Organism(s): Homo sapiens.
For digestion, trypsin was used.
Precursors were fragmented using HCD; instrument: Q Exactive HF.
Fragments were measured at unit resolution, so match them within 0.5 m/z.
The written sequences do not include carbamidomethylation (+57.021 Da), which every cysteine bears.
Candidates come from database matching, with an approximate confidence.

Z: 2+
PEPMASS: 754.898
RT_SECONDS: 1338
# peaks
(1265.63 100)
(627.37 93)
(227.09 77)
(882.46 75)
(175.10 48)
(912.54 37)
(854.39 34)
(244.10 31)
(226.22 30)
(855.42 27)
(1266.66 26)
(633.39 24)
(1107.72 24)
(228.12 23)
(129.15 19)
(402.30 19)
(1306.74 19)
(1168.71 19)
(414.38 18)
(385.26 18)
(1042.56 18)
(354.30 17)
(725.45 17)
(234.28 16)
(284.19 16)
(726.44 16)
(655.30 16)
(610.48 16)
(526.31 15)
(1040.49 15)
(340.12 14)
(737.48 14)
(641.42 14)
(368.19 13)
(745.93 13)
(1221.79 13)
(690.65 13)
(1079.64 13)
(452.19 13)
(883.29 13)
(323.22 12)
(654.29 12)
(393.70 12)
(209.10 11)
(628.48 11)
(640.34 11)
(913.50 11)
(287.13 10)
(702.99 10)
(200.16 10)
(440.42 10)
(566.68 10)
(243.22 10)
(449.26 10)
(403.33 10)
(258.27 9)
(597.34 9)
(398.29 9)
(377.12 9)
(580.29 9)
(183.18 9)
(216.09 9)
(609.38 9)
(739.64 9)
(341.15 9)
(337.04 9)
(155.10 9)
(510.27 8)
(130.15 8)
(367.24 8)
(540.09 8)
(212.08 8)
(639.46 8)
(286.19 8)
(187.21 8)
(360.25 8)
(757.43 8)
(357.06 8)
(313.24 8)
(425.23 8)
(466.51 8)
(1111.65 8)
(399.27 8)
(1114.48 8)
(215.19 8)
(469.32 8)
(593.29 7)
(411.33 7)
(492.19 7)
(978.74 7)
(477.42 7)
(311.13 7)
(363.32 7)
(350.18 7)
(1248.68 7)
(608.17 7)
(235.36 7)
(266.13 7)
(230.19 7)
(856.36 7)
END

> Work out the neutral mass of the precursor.
M = (m/z − 1.00728) × 2 = 1507.781 Da.

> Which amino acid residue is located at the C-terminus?
Residue: arginine (R).

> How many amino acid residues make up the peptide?
14 residues in total.

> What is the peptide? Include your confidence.
SRPGAQGVEPQNLR (prob. 99%)

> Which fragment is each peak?
175.10: y1 | 216.09: a2 | 226.22: b2-H2O | 227.09: b2-NH3 | 244.10: b2 | 313.24: a3 | 323.22: b3-H2O | 385.26: y3-NH3 | 398.29: b4 | 402.30: y3 | 452.19: b5-NH3 | 469.32: b5 | 580.29: b6-NH3 | 597.34: b6 | 609.38: y5-H2O | 627.37: y5 | 628.48: y5 M+1 | 633.39: y12++ | 654.29: b7 | 725.45: a8 | 745.93: parent-H2O++ | 882.46: b9 | 883.29: b9 M+1 | 912.54: y8 | 913.50: y8 M+1 | 1040.49: y9 | 1111.65: y10 | 1168.71: y11 | 1248.68: y12-NH3 | 1265.63: y12 | 1266.66: y12 M+1 | 1306.74: a13

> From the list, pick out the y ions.
y1, y3, y5, y8, y9, y10, y11 and y12.

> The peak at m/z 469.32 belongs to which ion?
Ion: b5. m/z: 469.32. Corresponds to the first 5 residues (SRPGA), charge 1+.

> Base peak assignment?
Peak m/z 1265.63 -> y12: the last 12 residues (PGAQGVEPQNLR), charge 1+.

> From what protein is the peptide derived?
Transcriptional repressor p66-beta (GATAD2B, Q8WXI9), residues 227 to 240.